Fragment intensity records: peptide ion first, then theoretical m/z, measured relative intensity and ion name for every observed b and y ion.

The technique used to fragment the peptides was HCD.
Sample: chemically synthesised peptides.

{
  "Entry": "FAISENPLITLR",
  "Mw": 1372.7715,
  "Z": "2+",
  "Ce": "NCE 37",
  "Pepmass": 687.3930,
  "moz": [175.1190, 219.1128, 288.2030, 332.1969, 356.7394, 389.2507, 419.2289, 502.3347, 615.4188, 712.4716, 826.5145, 955.5571, 1042.5891, 1155.6732, 1226.7103],
  "relInt": [190, 629, 70, 50, 40, 250, 20, 140, 80, 869, 490, 280, 999, 260, 60],
  "ion": ["y1+", "b2+", "y2+", "b3+", "y6++", "y3+", "b4+", "y4+", "y5+", "y6+", "y7+", "y8+", "y9+", "y10+", "y11+"]
}

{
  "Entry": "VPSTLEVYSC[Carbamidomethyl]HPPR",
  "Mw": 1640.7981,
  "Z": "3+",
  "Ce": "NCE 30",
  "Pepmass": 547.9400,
  "moz": [175.1190, 197.1284, 272.1717, 284.1605, 333.6606, 369.2245, 377.1767, 458.7083, 506.2834, 508.2426, 572.7639, 627.3348, 629.3058, 666.3140, 679.8297, 723.3457, 753.3461, 771.8721, 916.4094, 1015.4778, 1144.5204],
  "relInt": [49, 219, 49, 98, 49, 682, 49, 171, 122, 244, 317, 122, 390, 49, 487, 999, 195, 609, 244, 122, 73],
  "ion": ["y1+", "b2+", "y2+", "b3+", "y5++", "y3+", "y6++", "y7++", "y4+", "y8++", "y9++", "b6+", "y10++", "y5+", "y11++", "y12++", "y6+", "y13++", "y7+", "y8+", "y9+"]
}

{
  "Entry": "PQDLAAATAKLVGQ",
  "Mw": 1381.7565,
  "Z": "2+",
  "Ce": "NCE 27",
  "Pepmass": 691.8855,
  "moz": [147.0764, 204.0979, 226.1186, 303.1663, 341.1456, 416.2504, 454.2296, 484.2640, 525.2667, 540.8060, 544.3453, 590.3402, 596.3038, 615.3824, 618.8510, 643.3591, 667.3409, 716.4301, 768.3887, 787.4672, 839.4258, 858.5043, 929.5414, 967.5208, 1042.6255, 1080.6047, 1157.6525, 1179.6732, 1236.6947, 1285.7111],
  "relInt": [90, 150, 929, 140, 999, 80, 699, 50, 599, 759, 160, 579, 490, 170, 90, 40, 370, 270, 150, 330, 130, 440, 350, 100, 120, 150, 320, 100, 30, 40],
  "ion": ["y1+", "y2+", "b2+", "y3+", "b3+", "y4+", "b4+", "b10++", "b5+", "b11++", "y5+", "b12++", "b6+", "y6+", "b13++", "y13++", "b7+", "y7+", "b8+", "y8+", "b9+", "y9+", "y10+", "b10+", "y11+", "b11+", "y12+", "b12+", "b13+", "y13+"]
}